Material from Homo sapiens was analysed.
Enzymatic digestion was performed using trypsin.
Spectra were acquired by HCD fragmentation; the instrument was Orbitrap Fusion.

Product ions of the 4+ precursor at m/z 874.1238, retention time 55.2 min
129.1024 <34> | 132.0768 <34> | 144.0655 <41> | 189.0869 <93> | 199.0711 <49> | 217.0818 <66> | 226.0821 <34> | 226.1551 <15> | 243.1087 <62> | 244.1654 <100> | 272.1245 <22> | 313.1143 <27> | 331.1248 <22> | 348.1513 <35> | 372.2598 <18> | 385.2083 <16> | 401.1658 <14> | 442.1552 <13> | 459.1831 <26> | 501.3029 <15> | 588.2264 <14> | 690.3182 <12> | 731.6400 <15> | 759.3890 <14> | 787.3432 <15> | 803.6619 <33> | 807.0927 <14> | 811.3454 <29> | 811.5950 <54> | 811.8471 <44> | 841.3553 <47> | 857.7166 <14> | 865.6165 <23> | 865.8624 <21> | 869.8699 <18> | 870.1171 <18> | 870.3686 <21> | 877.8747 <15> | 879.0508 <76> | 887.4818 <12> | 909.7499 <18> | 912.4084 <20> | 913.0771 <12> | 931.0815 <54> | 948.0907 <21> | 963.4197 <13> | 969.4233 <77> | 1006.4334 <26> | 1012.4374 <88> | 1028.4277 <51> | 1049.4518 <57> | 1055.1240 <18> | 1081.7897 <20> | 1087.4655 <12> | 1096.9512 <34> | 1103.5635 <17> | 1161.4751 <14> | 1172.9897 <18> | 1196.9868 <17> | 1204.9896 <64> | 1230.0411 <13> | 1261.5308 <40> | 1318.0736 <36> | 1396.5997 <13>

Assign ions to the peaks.
244.1654 y2; 372.2598 y3; 501.3029 y4; 759.3890 y6; 887.4818 y7; 1103.5635 y9; 690.3182 y11^2; 877.8747 y14^2; 1028.4277 y17^2; 1096.9512 y18^2; 731.6400 y18^3; 1161.4751 y19^2; 1204.9896 y20^2; 803.6619 y20^3; 1261.5308 y21^2; 841.3553 y21^3; 1318.0736 y22^2; 879.0508 y22^3; 931.0815 y24^3; 969.4233 y25^3; 1012.4374 y26^3; 1055.1240 y27^3; 217.0818 b2; 331.1248 b3; 459.1831 b4; 588.2264 b5; 870.3686 b16^2; 129.1024 y1-H2O; 226.1551 y2-H2O; 1172.9897 y20-CH4SO^2; 199.0711 b2-H2O; 313.1143 b3-H2O; 442.1552 b4-NH3; 189.0869 a2; 869.8699 precursor-NH3^4; 243.1087 internal-NQ; 272.1245 internal-DGV; 385.2083 internal-DGVI; 401.1658 internal-EDGV; 870.1171 precursor-NH3^4 isotope

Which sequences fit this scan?
DTNQEDGVIISEHGEDEMDM[Oxidation]ESEKEEEKPK [good] / DTNQEDGVIISEHGEDEM[Oxidation]DMESEKEEEKPK [speculative]

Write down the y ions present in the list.
y2, y3, y4, y6, y7, y9, y11, y14, y17, y18, y19, y20, y21, y22, y24, y25, y26 and y27.

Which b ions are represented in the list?
b2, b3, b4, b5 and b16.

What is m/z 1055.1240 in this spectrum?
m/z 1055.1240 is due to y27^3, that is, the last 27 residues (QEDGVIISEHGEDEMDMESEKEEEKPK), charge 3+.